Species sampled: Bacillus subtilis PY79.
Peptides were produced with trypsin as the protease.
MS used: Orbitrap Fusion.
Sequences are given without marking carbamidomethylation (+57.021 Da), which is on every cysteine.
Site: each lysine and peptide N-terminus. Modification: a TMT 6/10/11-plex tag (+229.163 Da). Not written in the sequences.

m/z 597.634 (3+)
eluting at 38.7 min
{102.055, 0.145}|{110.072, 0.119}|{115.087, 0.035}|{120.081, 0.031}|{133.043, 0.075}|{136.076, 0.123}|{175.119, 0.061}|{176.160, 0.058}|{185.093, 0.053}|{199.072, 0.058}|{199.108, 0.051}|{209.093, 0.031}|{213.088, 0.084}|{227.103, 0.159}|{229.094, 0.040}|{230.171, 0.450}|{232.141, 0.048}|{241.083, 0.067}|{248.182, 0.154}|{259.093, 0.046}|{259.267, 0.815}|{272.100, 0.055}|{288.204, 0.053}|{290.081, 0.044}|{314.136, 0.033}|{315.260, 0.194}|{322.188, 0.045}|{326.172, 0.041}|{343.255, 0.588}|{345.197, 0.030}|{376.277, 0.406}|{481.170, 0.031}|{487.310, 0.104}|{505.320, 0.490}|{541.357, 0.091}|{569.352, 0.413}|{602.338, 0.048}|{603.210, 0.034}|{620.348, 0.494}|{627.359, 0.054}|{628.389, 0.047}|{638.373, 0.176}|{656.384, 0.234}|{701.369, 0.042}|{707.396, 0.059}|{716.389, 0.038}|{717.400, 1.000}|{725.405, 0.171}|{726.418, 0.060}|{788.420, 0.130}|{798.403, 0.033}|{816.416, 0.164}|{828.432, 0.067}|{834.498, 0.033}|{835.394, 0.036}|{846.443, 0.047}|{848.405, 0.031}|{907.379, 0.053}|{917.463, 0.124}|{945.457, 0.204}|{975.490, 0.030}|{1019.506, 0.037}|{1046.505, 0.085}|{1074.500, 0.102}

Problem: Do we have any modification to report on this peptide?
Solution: No reportable modification.

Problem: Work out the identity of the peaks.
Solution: [(102.06, "immonium E"), (133.04, "immonium C(cam)"), (185.09, "internal PD-CO"), (199.11, "internal PE-CO"), (209.09, "internal PE-H2O"), (213.09, "internal PD"), (227.10, "internal PE"), (230.17, "whole tag"), (241.08, "internal EE-H2O"), (259.09, "internal EE"), (290.08, "internal CE"), (314.14, "internal PES"), (315.26, "a1"), (343.26, "b1"), (376.28, "y1"), (487.31, "y2-H2O"), (505.32, "y2"), (541.36, "a3"), (569.35, "b3"), (602.34, "y3-H2O"), (603.21, "internal PESCE"), (620.35, "y3"), (628.39, "a4"), (638.37, "b4-H2O"), (656.38, "b4"), (717.40, "y4"), (788.42, "a5"), (798.40, "b5-H2O"), (816.42, "b5"), (828.43, "y5-H2O"), (846.44, "y5"), (917.46, "a6"), (945.46, "b6"), (975.49, "y6"), (1046.51, "a7"), (1074.50, "b7")]

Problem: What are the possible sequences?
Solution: IPESCEEPDEK
Match confidence: 0.99

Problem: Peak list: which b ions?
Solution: b1, b3, b4, b5, b6 and b7.